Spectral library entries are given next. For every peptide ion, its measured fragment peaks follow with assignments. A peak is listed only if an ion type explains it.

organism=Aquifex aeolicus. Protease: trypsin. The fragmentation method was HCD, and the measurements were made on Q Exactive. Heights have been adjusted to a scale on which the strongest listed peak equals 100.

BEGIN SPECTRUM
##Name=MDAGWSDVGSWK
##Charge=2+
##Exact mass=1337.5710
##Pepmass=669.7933
         m/z  intensité %  attribution
     159.092           34       imm(W)
     219.080           24           a2
     247.075           95           b2
     318.111           24           b3
     477.245           35           y4
     576.313           24           y5
     691.339           16           y6
     778.371          100           y7
     964.454           36           y8
    1021.471           51           y9
    1092.513           68          y10
    1207.536           32          y11
END SPECTRUM
How sure: very high, 99%